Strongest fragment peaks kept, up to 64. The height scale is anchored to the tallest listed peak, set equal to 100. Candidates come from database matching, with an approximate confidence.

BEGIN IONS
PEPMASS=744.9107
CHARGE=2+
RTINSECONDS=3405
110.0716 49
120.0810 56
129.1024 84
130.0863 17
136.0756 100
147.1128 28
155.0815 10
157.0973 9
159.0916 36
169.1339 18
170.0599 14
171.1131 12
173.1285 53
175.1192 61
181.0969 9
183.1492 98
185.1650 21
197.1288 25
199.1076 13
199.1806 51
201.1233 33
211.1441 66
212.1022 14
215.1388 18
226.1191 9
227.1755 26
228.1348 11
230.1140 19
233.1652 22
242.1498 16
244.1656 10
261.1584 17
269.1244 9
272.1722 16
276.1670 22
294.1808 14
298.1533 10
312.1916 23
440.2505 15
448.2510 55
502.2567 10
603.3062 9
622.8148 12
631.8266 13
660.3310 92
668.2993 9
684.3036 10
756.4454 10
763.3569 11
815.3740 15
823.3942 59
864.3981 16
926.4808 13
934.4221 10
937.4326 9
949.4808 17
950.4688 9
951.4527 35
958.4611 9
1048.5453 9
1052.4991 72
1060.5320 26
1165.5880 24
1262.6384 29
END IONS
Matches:
#1 LLPLTQYPDSSVR (very high)
Modified residues: none | Formula: C67H109N17O21 | Monoisotopic mass: 1487.7984 Da | Share of listed intensity explained: 40% | Cleavages seen: 8 of 12 | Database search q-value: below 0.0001 | Neutral mass: 1487.807 Da | Stretches of unproven order: P8-D9, S10-V12
Annotated peaks:
* 136.08 = imm. Y
* 175.12 = y1
* 199.18 = a2
* 227.18 = b2
* 294.18 = int(PLT-H2O)
* 312.19 = int(PLT)
* 440.25 = int(PLTQ)
* 448.25 = y4
* 622.81 = y11-H2O(2+)
* 631.83 = y11(2+)
* 660.33 = y6
* 823.39 = y7
* 934.42 = y8-NH3
* 951.45 = y8
* 1052.50 = y9
* 1165.59 = y10
* 1262.64 = y11

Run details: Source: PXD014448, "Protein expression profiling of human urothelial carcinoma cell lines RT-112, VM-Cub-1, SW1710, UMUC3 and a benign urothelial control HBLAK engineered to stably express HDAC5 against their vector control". Species sampled: Homo sapiens. Cleavage enzyme: trypsin. Instrument used: Q Exactive. Fragmentation used: HCD.